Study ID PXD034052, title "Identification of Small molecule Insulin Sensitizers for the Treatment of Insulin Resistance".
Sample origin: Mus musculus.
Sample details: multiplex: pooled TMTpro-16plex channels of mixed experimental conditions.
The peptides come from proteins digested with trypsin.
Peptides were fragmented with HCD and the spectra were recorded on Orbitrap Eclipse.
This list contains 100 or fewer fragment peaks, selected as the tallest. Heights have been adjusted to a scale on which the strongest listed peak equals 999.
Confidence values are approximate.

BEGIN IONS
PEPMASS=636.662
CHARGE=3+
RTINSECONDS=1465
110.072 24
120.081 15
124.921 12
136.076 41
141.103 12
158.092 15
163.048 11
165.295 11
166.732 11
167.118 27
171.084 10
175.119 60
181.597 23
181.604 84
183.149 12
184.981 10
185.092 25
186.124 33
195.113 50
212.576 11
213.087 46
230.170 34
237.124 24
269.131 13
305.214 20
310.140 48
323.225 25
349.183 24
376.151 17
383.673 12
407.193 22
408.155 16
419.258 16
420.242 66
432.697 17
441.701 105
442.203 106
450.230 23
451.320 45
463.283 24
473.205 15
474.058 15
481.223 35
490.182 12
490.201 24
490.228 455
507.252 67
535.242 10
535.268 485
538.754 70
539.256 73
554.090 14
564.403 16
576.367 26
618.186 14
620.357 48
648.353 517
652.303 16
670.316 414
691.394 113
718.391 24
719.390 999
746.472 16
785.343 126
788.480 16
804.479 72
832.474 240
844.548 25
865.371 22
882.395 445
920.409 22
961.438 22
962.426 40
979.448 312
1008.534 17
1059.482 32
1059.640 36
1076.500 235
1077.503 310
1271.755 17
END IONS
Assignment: [+304.2071]-DDLALPPPDYGTSSR
Estimated confidence: 0.99
Elemental formula: C77[13C]7H131N19[15N]2O29 | Calculated monoisotopic mass: 1906.9597 Da | Intensity explained: 88% | Protein's organism: Mus musculus | Precursor neutral mass: 1906.964 Da | Residues whose order the peaks leave open: none
Fragment annotation: y1 at 175.119, y3 at 349.183, y4 at 450.230, y5 at 507.252, y6 at 670.316, y7 at 785.343, y8 at 882.395, y8 2+ at 441.701, y9 at 979.448, y9 2+ at 490.228, y10 at 1076.500, y10 2+ at 538.754, b1 at 420.242, b2 at 535.268, b3 at 648.353, b4 at 719.390, b5 at 832.474, y1-NH3 at 158.092, y6-H2O at 652.303, y8-NH3 at 865.371, y8-H2O 2+ at 432.697, y9-H2O at 961.438, y9-NH3 at 962.426, y9-H2O 2+ at 481.223, y10-NH3 at 1059.482, a3 at 620.357, a4 at 691.394, a5 at 804.479, internal PP-CO at 167.118, internal PD-CO at 185.092, internal PP at 195.113, internal PD at 213.087, internal PPD at 310.140, internal PDY at 376.151, internal PPPD at 407.193, internal PPDY at 473.205, immonium Y at 136.076, whole tag at 305.214, y8 2+ M+1 at 442.203, y10 2+ M+1 at 539.256, y10 M+1 at 1077.503